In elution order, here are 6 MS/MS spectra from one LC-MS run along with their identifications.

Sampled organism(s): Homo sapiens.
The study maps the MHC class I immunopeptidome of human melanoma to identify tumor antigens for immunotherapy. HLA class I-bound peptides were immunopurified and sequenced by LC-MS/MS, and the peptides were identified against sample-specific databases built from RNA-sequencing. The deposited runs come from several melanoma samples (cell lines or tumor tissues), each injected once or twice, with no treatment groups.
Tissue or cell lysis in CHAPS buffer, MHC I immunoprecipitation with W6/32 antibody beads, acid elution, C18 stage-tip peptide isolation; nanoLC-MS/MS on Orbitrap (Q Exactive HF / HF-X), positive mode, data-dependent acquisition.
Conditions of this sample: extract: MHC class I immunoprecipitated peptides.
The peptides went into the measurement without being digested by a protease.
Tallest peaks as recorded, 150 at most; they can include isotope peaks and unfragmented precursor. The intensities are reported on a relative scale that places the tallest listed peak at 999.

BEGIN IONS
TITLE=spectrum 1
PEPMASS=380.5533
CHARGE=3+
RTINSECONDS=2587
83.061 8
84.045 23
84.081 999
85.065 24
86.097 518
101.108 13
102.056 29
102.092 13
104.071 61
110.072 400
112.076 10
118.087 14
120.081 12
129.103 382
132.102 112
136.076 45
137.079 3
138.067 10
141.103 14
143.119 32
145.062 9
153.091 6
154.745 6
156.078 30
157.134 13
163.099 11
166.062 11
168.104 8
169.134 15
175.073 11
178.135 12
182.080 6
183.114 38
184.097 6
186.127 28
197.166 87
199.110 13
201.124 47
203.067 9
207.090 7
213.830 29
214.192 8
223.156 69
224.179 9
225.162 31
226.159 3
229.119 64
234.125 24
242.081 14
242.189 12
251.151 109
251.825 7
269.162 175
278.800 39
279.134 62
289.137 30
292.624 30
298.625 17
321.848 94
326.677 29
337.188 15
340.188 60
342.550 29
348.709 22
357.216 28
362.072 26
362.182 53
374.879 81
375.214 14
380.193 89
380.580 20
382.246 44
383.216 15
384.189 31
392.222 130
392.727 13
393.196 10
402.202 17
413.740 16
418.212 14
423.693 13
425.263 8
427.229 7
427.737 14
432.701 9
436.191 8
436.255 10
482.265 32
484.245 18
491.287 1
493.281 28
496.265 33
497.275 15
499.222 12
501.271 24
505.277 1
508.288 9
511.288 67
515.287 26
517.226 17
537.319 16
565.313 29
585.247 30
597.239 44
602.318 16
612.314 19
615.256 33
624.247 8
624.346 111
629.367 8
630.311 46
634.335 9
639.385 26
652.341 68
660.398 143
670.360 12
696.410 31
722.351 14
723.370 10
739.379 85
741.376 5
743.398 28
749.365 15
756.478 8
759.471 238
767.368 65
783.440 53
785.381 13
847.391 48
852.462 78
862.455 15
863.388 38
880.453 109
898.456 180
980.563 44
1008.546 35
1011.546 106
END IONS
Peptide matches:
  KLDSGKELHI, near certain, 99%
Elemental formula: C50H86N14O16 | Theoretical neutral mass: 1138.6346 Da | Error: +3.0 ppm | Cleavages seen: 9 of 9 | Order not shown by the fragments: none
Matched peaks: 84.045 [immonium E-H2O] | 84.081 [immonium K-NH3] | 86.097 [immonium L/I] | 101.108 [a1] | 102.056 [immonium E] | 110.072 [immonium H] | 132.102 [y1] | 214.192 [a2] | 224.179 [b2-H2O] | 225.162 [b2-NH3] | 242.189 [b2] | 251.151 [y2-H2O] | 269.162 [y2] | 340.188 [b3-NH3] | 348.709 [y6(2+)] | 357.216 [b3] | 362.182 [internal-ELH-H2O] | 374.879 [precursor-NH3(3+)] | 375.214 [precursor-NH3(3+) 13C] | 380.193 [internal-ELH] | 382.246 [y3] | 383.216 [y7-H2O(2+)] | 392.222 [y7(2+)] | 392.727 [y7(2+) 13C] | 402.202 [internal-SGKE] | 427.737 [b8-NH3(2+)] | 436.255 [b8(2+)] | 484.245 [b5-NH3] | 493.281 [y4-H2O] | 496.265 [b9-NH3(2+)] | 497.275 [y9-H2O(2+)] | 501.271 [b5] | 508.288 [internal-KELH] | 511.288 [y4] | 629.367 [b6] | 639.385 [y5] | 696.410 [y6] | 741.376 [b7-NH3] | 783.440 [y7] | 880.453 [y8-H2O] | 898.456 [y8] | 1008.546 [b9] | 1011.546 [y9]

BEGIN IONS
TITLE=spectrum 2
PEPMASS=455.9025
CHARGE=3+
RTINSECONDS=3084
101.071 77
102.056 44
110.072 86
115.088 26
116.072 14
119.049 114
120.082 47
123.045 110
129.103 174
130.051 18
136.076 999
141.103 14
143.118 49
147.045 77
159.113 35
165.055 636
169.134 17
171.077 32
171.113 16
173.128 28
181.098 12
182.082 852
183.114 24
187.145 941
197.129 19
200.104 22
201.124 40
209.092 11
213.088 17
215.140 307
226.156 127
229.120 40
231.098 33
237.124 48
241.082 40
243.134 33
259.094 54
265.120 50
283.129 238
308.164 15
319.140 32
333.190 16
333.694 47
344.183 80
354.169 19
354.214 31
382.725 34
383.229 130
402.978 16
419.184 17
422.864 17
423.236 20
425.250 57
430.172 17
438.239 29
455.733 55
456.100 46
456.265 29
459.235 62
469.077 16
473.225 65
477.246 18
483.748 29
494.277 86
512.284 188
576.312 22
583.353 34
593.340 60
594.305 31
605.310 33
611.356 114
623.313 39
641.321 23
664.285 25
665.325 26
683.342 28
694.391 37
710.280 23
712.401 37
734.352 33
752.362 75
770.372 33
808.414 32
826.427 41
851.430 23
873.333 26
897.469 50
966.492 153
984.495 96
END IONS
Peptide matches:
  TLEEPKQASVTY, near certain, 99%
Elemental formula: C60H96N14O22 | Theoretical neutral mass: 1364.6824 Da | Error: +2.4 ppm | Cleavages seen: 8 of 11 | Source protein: Syndecan-3 (SDC3, O75056) | Order not shown by the fragments: T1-L2, P5-Q7
Matched peaks: 101.071 [immonium Q] | 102.056 [immonium E] | 136.076 [immonium Y] | 173.128 [internal-VT-CO] | 182.082 [y1] | 183.114 [internal-VT-H2O] | 187.145 [a2] | 197.129 [b2-H2O] | 200.104 [internal-QA] | 201.124 [internal-VT] | 215.140 [b2] | 226.156 [internal-PK] | 231.098 [internal-EE-CO] | 241.082 [internal-EE-H2O] | 243.134 [internal-LE] | 259.094 [internal-EE] | 265.120 [y2-H2O] | 283.129 [y2] | 344.183 [b3] | 354.214 [internal-PKQ] | 425.250 [internal-PKQA] | 438.239 [y8-H2O(2+)] | 473.225 [b4] | 483.748 [b9-H2O(2+)] | 512.284 [internal-PKQAS] | 611.356 [internal-PKQASV] | 808.414 [b7-H2O] | 826.427 [b7] | 897.469 [b8] | 966.492 [b9-H2O] | 984.495 [b9]

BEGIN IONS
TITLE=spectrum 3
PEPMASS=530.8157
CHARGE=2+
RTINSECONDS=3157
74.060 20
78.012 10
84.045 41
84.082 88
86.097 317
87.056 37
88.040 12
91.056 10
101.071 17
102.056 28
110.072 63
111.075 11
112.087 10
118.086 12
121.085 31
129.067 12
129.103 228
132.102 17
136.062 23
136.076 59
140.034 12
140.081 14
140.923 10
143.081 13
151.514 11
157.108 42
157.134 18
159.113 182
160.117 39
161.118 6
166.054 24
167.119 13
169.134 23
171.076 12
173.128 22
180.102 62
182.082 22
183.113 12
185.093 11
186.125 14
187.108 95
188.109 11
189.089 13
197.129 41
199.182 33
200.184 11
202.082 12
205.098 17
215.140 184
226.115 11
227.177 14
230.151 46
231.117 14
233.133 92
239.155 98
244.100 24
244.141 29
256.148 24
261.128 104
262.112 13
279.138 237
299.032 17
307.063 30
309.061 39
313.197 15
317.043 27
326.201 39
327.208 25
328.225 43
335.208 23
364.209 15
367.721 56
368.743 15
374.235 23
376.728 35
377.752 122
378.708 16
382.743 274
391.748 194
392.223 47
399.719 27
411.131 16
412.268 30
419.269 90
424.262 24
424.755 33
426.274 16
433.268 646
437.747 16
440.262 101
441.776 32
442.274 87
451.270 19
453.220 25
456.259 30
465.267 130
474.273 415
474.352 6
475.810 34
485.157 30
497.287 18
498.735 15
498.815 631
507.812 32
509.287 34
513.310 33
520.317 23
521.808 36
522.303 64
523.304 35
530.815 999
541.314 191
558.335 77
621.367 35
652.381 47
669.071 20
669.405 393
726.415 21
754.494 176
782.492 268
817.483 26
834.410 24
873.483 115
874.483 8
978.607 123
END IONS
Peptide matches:
  RSPVTKIM(+15.99)L, near certain, 99%
Elemental formula: C46H85N13O13S | Theoretical neutral mass: 1059.6111 Da | Error: +5.5 ppm | Cleavages seen: 6 of 8 | Order not shown by the fragments: R1-S2, P3-V4
Matched peaks: 74.060 [immonium T] | 84.082 [immonium K-NH3] | 86.097 [immonium L/I] | 112.087 [immonium R-NH3] | 132.102 [y1] | 215.140 [y2-CH4SO] | 244.141 [b2] | 261.128 [y2-H2O] | 279.138 [y2] | 313.197 [a3] | 326.201 [b6-H2O(2+)] | 328.225 [y3-CH4SO] | 335.208 [b6(2+)] | 382.743 [b7-H2O(2+)] | 391.748 [b7(2+)] | 392.223 [y3] | 412.268 [a4] | 426.274 [internal-PVTK] | 440.262 [b4] | 456.259 [b8-H2O(2+)] | 465.267 [b8(2+)] | 498.815 [precursor-CH4SO(2+)] | 520.317 [y4] | 521.808 [precursor-H2O(2+)] | 522.303 [precursor-NH3(2+)] | 530.815 [precursor(2+)] | 541.314 [b5] | 621.367 [y5] | 652.381 [b6-NH3] | 669.405 [b6] | 754.494 [a7] | 782.492 [b7] | 817.483 [y7]

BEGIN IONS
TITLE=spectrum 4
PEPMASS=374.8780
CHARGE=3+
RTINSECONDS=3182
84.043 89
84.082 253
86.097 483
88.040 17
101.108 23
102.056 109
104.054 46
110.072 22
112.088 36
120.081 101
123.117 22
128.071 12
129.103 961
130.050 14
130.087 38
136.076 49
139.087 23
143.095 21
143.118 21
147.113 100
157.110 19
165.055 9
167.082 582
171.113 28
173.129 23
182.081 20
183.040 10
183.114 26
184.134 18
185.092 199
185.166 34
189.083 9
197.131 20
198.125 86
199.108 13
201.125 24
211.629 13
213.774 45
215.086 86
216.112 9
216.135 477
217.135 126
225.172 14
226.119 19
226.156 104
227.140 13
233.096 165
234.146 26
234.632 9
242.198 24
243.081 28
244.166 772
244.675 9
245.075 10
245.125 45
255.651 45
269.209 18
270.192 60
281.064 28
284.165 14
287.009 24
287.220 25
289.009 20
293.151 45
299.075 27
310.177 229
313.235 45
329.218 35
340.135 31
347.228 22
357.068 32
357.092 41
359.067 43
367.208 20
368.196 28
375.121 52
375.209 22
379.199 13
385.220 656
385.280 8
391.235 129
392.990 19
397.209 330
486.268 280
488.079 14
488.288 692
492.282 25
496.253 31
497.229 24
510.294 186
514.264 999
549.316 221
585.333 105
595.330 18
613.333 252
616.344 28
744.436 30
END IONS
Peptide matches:
  RLDEVISKY, near certain, 99%
Elemental formula: C50H83N13O16 | Theoretical neutral mass: 1121.6081 Da | Error: +3.6 ppm | Cleavages seen: 7 of 8 | Source protein: Death domain-associated protein 6 (DAXX, Q9UER7) | Order not shown by the fragments: R1-L2
Matched peaks: 84.043 [immonium E-H2O] | 84.082 [immonium K-NH3] | 86.097 [immonium L/I] | 88.040 [immonium D] | 101.108 [immonium K] | 102.056 [immonium E] | 112.088 [immonium R-NH3] | 136.076 [immonium Y] | 182.081 [y1] | 199.108 [y3(2+)] | 242.198 [a2] | 255.651 [y4(2+)] | 270.192 [b2] | 293.151 [y2-NH3] | 310.177 [y2] | 329.218 [internal-ISK] | 367.208 [b3-H2O] | 368.196 [b3-NH3] | 379.199 [y3-H2O] | 385.220 [b3] | 397.209 [y3] | 486.268 [a4] | 492.282 [y4-H2O] | 496.253 [b4-H2O] | 510.294 [y4] | 514.264 [b4] | 613.333 [b5]

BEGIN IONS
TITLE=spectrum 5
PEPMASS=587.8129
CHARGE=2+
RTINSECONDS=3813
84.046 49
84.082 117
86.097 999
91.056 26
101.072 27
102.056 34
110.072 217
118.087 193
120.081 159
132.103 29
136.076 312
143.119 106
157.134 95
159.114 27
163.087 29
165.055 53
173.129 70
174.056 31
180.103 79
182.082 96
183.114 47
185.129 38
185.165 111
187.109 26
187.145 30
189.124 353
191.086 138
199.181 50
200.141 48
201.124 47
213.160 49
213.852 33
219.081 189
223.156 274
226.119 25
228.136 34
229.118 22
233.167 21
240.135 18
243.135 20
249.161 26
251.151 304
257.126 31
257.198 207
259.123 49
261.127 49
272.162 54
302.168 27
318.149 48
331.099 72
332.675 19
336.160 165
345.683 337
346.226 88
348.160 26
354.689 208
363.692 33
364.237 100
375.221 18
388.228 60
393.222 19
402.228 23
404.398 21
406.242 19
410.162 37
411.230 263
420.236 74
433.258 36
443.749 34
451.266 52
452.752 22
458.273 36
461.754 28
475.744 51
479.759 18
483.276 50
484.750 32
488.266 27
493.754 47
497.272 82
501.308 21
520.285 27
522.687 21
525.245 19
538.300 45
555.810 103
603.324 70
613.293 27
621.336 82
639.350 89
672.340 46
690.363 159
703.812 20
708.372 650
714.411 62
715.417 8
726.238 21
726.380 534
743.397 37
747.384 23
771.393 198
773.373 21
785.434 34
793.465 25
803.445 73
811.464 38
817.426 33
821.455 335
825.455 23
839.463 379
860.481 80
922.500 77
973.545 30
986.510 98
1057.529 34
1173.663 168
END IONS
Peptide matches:
  HILSSTSLM(+15.99)AV, near certain, 99%
Elemental formula: C50H87N13O17S | Theoretical neutral mass: 1173.6064 Da | Error: +4.2 ppm | Cleavages seen: 9 of 10 | Source protein: Calpain-5 (CAPN5, O15484) | Order not shown by the fragments: H1-I2
Matched peaks: 86.097 [immonium L/I] | 110.072 [immonium H] | 118.087 [y1] | 173.129 [internal-LS-CO] | 183.114 [internal-LS-H2O] | 189.124 [y2] | 191.086 [internal-M(+15.99)A-CO] | 201.124 [internal-LS] | 219.081 [internal-M(+15.99)A] | 223.156 [a2] | 251.151 [b2] | 261.127 [internal-LM(+15.99)] | 272.162 [y3-CH4SO] | 318.149 [y3-H2O] | 336.160 [y3] | 346.226 [b3-H2O] | 348.160 [internal-SLM(+15.99)] | 354.689 [b7-H2O(2+)] | 363.692 [b7(2+)] | 364.237 [b3] | 411.230 [b8-H2O(2+)] | 420.236 [b8(2+)] | 433.258 [b4-H2O] | 451.266 [b4] | 484.750 [b9-H2O(2+)] | 493.754 [b9(2+)] | 520.285 [b5-H2O] | 538.300 [b5] | 555.810 [precursor-CH4SO(2+)] | 621.336 [b6-H2O] | 639.350 [b6] | 708.372 [b7-H2O] | 726.380 [b7] | 821.455 [b8-H2O] | 839.463 [b8] | 860.481 [y9-CH4SO] | 922.500 [b9-CH4SO] | 986.510 [b9] | 1057.529 [b10]

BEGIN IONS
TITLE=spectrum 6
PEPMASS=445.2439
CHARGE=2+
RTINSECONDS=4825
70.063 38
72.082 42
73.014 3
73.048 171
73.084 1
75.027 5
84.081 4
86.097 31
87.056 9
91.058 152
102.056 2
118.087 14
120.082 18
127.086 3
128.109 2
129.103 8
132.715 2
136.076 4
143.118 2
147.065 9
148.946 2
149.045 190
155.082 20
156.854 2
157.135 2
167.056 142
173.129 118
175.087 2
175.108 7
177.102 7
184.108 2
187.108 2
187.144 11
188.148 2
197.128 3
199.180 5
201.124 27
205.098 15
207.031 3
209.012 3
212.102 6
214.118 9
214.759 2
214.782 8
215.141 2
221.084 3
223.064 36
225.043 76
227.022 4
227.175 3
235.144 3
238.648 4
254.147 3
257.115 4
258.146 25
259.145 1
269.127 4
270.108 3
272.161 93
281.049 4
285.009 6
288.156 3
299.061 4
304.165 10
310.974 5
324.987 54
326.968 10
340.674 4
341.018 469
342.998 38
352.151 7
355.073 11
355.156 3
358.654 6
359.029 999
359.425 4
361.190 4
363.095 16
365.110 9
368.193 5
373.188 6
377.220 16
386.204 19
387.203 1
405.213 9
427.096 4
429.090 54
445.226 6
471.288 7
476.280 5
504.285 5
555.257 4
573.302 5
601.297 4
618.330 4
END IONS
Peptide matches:
  SLGFVNPGV, very likely, 90%
Elemental formula: C41H64N10O12 | Theoretical neutral mass: 888.4705 Da | Error: +3.1 ppm | Cleavages seen: 7 of 8 | Source protein: Tetratricopeptide repeat protein 14 (TTC14, Q96N46) | Order not shown by the fragments: S1-L2
Matched peaks: 70.063 [immonium P] | 72.082 [immonium V] | 73.084 [immonium V 13C] | 86.097 [immonium L/I] | 87.056 [immonium N] | 118.087 [y1] | 120.082 [immonium F] | 173.129 [a2] | 175.108 [y2] | 201.124 [b2] | 258.146 [b3] | 272.161 [y3] | 368.193 [y4-H2O] | 377.220 [a4] | 386.204 [y4] | 405.213 [b4] | 504.285 [b5] | 601.297 [b6-NH3] | 618.330 [b6]